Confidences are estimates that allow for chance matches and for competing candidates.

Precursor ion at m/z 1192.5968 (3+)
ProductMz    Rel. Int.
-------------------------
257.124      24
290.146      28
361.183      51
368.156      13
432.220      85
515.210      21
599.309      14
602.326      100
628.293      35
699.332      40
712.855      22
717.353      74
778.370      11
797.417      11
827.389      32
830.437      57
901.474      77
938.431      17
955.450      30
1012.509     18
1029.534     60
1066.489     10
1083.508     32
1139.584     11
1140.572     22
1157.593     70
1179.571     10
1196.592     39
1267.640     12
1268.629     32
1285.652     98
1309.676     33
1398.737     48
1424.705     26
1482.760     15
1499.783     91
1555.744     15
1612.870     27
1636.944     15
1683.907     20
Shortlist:
  AGQEELAQQQLLDMSSYAITLQQQALDGLAADR, 99%
Mass error: +3.1 ppm
Share of listed intensity explained: 95%
Bonds covered: 25 of 32
Source protein: Insecticidal toxin complex protein TccB (GPY51_13265, A0A6L9JTC1)
Position in protein: 1085-1117
Precursor neutral mass: 3574.769 Da
Residues whose order the peaks leave open: A1-Q3, S15-Y17, G28-L29, D32-R33
Fragment assignments: 290.15 [y2] | 361.18 [y3] | 432.22 [y4] | 602.33 [y6] | 717.35 [y7] | 830.44 [y8] | 901.47 [y9] | 1029.53 [y10] | 1157.59 [y11] | 1285.65 [y12] | 1398.74 [y13] | 1499.78 [y14] | 1612.87 [y15] | 1683.91 [y16] | 257.12 [b3] | 515.21 [b5] | 628.29 [b6] | 699.33 [b7] | 827.39 [b8] | 955.45 [b9] | 1083.51 [b10] | 1196.59 [b11] | 1309.68 [b12] | 1424.71 [b13] | 1555.74 [b14] | 1012.51 [y10-NH3] | 1139.58 [y11-H2O] | 1140.57 [y11-NH3] | 1267.64 [y12-H2O] | 1268.63 [y12-NH3] | 1482.76 [y14-NH3] | 368.16 [b4-H2O] | 938.43 [b9-NH3] | 1066.49 [b10-NH3] | 1179.57 [b11-NH3]

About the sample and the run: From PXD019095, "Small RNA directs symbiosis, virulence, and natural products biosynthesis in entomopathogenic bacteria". Material from Photorhabdus laumondii was analysed. Digestion protease: trypsin. Instrument of acquisition: Q Exactive.